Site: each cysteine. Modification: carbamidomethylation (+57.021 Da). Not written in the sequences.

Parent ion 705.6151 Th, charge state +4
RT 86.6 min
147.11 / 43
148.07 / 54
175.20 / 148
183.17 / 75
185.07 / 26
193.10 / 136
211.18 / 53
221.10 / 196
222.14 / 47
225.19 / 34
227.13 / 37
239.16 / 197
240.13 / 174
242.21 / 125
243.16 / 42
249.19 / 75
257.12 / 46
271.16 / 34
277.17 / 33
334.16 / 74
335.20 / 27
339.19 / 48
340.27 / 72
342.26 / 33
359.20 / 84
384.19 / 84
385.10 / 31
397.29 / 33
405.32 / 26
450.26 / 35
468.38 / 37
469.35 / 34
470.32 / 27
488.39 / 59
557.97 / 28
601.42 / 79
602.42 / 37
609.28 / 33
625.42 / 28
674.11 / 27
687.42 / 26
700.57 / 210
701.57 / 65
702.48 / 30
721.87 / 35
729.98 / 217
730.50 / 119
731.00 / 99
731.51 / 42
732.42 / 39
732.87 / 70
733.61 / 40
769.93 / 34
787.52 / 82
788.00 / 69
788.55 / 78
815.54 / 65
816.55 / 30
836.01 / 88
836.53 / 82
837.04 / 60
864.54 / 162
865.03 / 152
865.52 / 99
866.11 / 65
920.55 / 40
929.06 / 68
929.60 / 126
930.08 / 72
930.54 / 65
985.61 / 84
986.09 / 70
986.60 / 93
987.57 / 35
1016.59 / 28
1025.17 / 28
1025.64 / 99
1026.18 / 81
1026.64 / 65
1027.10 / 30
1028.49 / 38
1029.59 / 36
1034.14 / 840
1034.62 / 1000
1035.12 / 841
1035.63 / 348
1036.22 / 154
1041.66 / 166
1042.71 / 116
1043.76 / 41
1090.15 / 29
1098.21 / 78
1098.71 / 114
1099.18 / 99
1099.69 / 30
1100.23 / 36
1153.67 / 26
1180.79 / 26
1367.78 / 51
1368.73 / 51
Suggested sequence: YGYLQKPLEGPDNFRPEDVIEALR (99%)
Mods: none; Intensity explained: 30%; Bonds covered: 16 of 23; Order taken from the database: Y1-G2, L4-Q5, D12-R15, P16-E17, A22-L23
Matched peaks:
175.20 → y1
193.10 → a2
221.10 → b2
359.20 → y3
384.19 → b3
385.10 → b3 M+1
488.39 → y4
601.42 → y5
602.42 → y5 M+1
625.42 → b5
700.57 → y6
701.57 → y6 M+1
787.52 → y13(2+)
815.54 → y7
816.55 → y7 M+1
836.01 → y14(2+)
864.54 → y15(2+)
929.06 → y16(2+)
985.61 → y17(2+)
1034.14 → y18(2+)
1041.66 → y9
1042.71 → y9 M+1
1098.21 → y19(2+)

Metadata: Enzyme used for proteolysis: trypsin. Fragmentation method: HCD. Expect fragment mass errors of up to 0.5 m/z.